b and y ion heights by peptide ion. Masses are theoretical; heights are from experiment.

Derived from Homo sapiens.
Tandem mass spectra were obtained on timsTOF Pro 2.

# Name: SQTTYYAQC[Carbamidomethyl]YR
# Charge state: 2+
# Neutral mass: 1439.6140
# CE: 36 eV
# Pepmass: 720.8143
#,Ion m/z,I,ion
1,317.15,30,b3
2,338.18,24,y2
3,498.21,21,y3
4,581.26,20,b5
5,626.27,24,y4
6,697.31,54,y5
7,744.32,22,b6
8,815.36,8,b7
9,860.37,100,y6
10,1023.44,52,y7
11,1124.48,35,y8
12,1225.53,18,y9
END

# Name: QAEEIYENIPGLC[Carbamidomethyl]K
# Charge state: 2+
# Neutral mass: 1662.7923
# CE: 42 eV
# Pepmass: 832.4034
#,Ion m/z,I,ion
1,307.14,43,y2
2,458.19,78,b4
3,477.25,46,y4
4,571.27,64,b5
5,574.30,100,y5
6,687.39,31,y6
7,801.43,28,y7
8,930.47,26,y8
9,977.42,49,b8
10,1090.51,56,b9
11,1093.53,88,y9
12,1206.62,31,y10
13,1335.66,30,y11
14,1464.70,12,y12
15,1535.74,19,y13
END

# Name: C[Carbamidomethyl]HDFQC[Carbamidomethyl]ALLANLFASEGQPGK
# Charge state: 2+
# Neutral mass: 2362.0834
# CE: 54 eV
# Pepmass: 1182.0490
#,Ion m/z,I,ion
1,413.12,76,b3
2,429.25,100,y4
3,486.27,44,y5
4,773.38,53,y8
5,919.32,55,b7
6,1032.40,55,b8
7,1145.49,48,b9
8,1147.57,27,y11
9,1216.52,46,b10
10,1331.70,81,y13
11,1590.72,18,b13
12,1675.85,27,y16
END

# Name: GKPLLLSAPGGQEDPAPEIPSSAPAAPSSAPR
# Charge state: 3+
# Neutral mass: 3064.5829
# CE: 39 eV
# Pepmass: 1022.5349
#,Ion m/z,I,ion
1,272.17,80,y2
2,427.23,100,y9(2+)
3,598.31,90,y13(2+)
4,614.33,68,y6
5,654.85,48,y14(2+)
6,709.46,72,b7
7,767.90,43,y16(2+)
8,780.50,72,b8
9,851.94,53,y18(2+)
10,853.45,51,y9
11,877.55,40,b9
12,924.49,29,y10
13,936.00,59,b19(2+)
14,1011.52,15,y11
15,1107.08,32,b23(2+)
16,1195.61,76,y13
17,1226.64,89,b26(2+)
18,1531.81,36,b16
END

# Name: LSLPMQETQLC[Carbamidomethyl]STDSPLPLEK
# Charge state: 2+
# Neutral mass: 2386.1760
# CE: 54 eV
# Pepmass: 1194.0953
#,Ion m/z,I,ion
1,389.24,93,y3
2,411.26,44,b4
3,486.29,48,y4
4,599.38,69,y5
5,696.43,30,y6
6,783.46,100,y7
7,799.40,66,b7
8,898.49,68,y8
9,900.45,28,b8
10,1028.51,54,b9
11,1086.57,36,y10
12,1246.60,27,y11
13,1359.68,39,y12
14,1487.74,46,y13
15,1588.79,13,y14
END

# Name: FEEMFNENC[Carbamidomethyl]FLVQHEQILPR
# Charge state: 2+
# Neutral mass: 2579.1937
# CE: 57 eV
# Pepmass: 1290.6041
#,Ion m/z,I,ion
1,272.17,39,y2
2,537.20,60,b4
3,626.40,38,y5
4,798.31,38,b6
5,892.50,100,y7
6,927.36,57,b7
7,1020.56,62,y8
8,1119.63,66,y9
9,1348.50,14,b10
END

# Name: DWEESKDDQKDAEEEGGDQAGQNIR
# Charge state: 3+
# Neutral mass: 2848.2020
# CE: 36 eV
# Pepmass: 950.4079
#,Ion m/z,I,ion
1,402.25,34,y3
2,587.33,74,y5
3,775.33,17,b6
4,786.42,38,y7
5,901.45,31,y8
6,917.87,100,b15(2+)
7,1015.49,60,y10
8,1131.95,33,b20(2+)
9,1144.53,54,y11
END

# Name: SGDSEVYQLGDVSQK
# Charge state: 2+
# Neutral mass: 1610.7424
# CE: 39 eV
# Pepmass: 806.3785
#,Ion m/z,I,ion
1,260.09,43,b3
2,347.12,29,b4
3,362.20,45,y3
4,461.27,39,y4
5,476.16,64,b5
6,575.23,52,b6
7,576.30,13,y5
8,633.32,100,y6
9,738.29,11,b7
10,746.40,61,y7
11,866.35,8,b8
12,874.46,86,y8
13,979.44,12,b9
14,1037.53,94,y9
15,1136.59,14,y10
16,1151.49,11,b11
17,1250.55,7,b12
18,1265.64,11,y11
19,1337.59,13,b13
20,1352.67,8,y12
21,1467.70,2,y13
END

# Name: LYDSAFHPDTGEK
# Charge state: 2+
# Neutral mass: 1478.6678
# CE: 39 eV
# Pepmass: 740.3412
#,Ion m/z,I,ion
1,392.18,45,b3
2,434.22,34,y4
3,646.30,71,y6
4,697.32,90,b6
5,783.36,100,y7
6,834.38,41,b7
7,930.43,55,y8
8,931.43,71,b8
9,1046.46,47,b9
10,1203.53,63,y11
11,1204.53,62,b11
12,1366.59,19,y12
END

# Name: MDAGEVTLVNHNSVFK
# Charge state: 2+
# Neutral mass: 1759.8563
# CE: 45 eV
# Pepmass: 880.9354
#,Ion m/z,I,ion
1,247.07,81,b2
2,294.18,66,y2
3,318.11,59,b3
4,375.13,100,b4
5,393.25,45,y3
6,480.28,90,y4
7,504.18,55,b5
8,594.32,49,y5
9,603.24,69,b6
10,704.29,62,b7
11,731.38,56,y6
12,817.38,49,b8
13,845.43,72,y7
14,944.49,70,y8
15,1057.58,69,y9
16,1158.63,63,y10
17,1257.69,65,y11
18,1281.59,30,b12
19,1386.74,35,y12
20,1614.76,13,b15
END